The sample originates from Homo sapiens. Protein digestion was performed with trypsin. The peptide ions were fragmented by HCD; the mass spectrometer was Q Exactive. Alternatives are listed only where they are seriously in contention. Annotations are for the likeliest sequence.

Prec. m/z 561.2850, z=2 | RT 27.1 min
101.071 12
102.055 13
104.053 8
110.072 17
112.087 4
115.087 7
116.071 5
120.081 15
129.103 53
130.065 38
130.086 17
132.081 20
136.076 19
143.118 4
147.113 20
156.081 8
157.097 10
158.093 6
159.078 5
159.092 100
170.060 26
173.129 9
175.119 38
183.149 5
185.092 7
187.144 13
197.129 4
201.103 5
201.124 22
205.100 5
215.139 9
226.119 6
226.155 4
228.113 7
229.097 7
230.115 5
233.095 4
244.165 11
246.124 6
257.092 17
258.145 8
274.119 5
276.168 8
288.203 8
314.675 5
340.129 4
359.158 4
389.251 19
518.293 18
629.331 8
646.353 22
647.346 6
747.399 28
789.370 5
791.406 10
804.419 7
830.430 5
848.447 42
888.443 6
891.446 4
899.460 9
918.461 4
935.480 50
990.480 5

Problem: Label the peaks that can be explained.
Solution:
175.119,y1
288.203,y2
389.251,y3
518.293,y4
646.353,y5
747.399,y6
848.447,y7
935.480,y8
274.119,b2
158.093,y1-NH3
629.331,y5-NH3
314.675,y5-H2O++
830.430,y7-H2O
918.461,y8-NH3
246.124,a2
187.144,int TL-CO
197.129,int TL-H2O
215.139,int TL
230.115,int TQ
359.158,int TQE
101.071,Imm-Q
102.055,Imm-E
112.087,Imm-R-NH3
159.092,Imm-W

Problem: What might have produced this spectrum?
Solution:
1. WSTTQETLR	0.99

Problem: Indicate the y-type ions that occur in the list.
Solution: y1, y2, y3, y4, y5, y6, y7 and y8.